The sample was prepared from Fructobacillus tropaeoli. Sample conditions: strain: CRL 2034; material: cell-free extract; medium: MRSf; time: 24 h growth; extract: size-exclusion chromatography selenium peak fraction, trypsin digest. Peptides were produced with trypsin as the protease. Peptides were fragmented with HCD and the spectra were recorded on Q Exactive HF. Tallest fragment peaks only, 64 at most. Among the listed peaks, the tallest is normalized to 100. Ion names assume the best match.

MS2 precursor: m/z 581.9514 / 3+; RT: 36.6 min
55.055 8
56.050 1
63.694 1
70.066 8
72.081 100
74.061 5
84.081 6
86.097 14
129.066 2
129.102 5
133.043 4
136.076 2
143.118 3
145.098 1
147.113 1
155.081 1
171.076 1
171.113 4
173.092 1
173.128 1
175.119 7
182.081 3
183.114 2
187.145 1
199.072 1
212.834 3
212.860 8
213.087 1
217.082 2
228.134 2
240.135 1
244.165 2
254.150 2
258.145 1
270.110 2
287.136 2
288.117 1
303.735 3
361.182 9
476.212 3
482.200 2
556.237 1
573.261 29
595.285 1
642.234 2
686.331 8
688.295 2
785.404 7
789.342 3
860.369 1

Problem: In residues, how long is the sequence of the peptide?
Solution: Peptide length = 16 residues.

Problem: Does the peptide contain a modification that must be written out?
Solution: No, nothing to report.

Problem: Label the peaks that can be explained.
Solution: 175.12 y1 +R | 361.18 y3 +AD | 476.21 y4 +D | 287.14 y5^2 +P | 688.30 y6 +D | 789.34 y7 +T | 860.37 y8 +A | 258.15 b2 +KE | 573.26 b5 +EAD | 686.33 b6 +L | 785.40 b7 +V | 556.24 y5-17 | 240.14 b2-18 | 143.12 int. VA-28 | 145.10 int. AT-28 | 155.08 int. AT-18 | 171.11 int. VA | 173.09 int. AT | 199.07 int. TD-18 | 213.09 int. DP | 217.08 int. TD | 270.11 int. ATD-18 | 288.12 int. ATD | 70.07 imm. P | 72.08 imm. V | 74.06 imm. T | 84.08 imm. K-17 | 86.10 imm. L/I

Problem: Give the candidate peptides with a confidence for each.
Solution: {"KEEADLVVATDPDADR": "almost certain"}

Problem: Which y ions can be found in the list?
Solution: y1, y3, y4, y5, y6, y7 and y8.